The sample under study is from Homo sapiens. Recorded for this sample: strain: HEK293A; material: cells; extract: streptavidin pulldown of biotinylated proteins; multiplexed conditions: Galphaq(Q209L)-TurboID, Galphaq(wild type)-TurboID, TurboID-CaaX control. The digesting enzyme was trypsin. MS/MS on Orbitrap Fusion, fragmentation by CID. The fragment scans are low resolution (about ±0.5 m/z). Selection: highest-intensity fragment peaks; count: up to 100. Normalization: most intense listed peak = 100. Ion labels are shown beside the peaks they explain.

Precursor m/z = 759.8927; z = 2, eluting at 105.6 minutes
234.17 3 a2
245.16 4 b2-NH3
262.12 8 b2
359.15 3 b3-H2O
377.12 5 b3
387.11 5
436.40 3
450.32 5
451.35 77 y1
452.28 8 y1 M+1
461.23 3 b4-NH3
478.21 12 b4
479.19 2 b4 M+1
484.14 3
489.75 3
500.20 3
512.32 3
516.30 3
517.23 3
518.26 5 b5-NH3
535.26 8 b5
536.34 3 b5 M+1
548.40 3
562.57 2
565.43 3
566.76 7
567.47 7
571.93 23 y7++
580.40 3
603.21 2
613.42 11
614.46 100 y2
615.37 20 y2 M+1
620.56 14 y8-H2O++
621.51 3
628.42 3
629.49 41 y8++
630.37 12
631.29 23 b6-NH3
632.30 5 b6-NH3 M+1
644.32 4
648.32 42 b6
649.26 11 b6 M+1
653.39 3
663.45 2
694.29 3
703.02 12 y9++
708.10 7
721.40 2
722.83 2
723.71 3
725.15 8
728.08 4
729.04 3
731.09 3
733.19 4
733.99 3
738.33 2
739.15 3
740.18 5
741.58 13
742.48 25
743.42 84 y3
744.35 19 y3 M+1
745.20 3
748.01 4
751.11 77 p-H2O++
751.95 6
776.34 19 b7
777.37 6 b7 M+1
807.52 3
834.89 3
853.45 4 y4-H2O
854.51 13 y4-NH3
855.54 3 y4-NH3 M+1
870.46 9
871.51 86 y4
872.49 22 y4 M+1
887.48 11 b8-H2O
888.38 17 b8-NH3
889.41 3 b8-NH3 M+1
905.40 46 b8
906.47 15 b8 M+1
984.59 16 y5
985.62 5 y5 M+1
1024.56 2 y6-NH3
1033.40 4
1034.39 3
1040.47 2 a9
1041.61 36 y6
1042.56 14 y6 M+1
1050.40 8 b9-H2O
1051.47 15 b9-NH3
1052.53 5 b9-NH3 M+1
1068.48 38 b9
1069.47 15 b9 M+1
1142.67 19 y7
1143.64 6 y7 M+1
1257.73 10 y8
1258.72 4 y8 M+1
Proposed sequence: NFDTGLQEYK[TMTpro]
How sure: high, 99%
Runners-up: none
Mods: a TMTpro tag on K10
Molecular formula: C62[13C]7H104N14[15N]2O22
Monoisotopic mass: 1517.7687 Da
Explained intensity: 83%
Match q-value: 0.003
Taxon: Homo sapiens
Neutral mass: 1517.771 Da